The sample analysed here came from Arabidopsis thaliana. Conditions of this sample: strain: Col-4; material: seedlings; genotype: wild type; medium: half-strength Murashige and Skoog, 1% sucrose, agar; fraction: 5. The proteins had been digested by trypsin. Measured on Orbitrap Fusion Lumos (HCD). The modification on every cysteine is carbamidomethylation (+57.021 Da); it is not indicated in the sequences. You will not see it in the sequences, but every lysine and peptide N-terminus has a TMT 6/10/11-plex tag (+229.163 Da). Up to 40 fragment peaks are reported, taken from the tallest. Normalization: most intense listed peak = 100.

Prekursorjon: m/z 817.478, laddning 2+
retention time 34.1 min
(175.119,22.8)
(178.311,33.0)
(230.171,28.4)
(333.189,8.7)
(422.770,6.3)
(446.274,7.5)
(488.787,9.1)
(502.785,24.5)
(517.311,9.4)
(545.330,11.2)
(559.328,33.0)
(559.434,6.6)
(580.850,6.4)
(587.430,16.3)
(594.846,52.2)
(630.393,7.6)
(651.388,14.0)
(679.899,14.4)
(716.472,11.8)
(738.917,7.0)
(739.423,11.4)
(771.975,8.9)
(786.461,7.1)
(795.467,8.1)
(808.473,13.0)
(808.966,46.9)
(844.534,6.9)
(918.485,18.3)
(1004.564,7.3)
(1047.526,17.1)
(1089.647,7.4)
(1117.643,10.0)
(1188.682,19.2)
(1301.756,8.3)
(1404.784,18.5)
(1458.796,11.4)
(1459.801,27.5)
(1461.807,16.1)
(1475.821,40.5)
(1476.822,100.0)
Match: KEQCLALGTR
Confidence: secure
Other possibilities: none in contention
Cleavages seen: 9 of 9; Stretches of unproven order: none
Ion assignments: b6²⁺ 594.846 | parent-NH3²⁺ 808.966 | b5²⁺ 559.328 | tag ion 230.171 | y1 175.119 | b6 1188.682 | y8 918.485 | y9 1047.526 | b1 587.430 | b8²⁺ 679.899 | b7²⁺ 651.388 | parent-H2O²⁺ 808.473 | b2 716.472 | b5 1117.643 | y5 517.311 | y3 333.189 | y6 630.393 | y4 446.274 | a5 1089.647 | b4 1004.564 | b3 844.534 | a1 559.434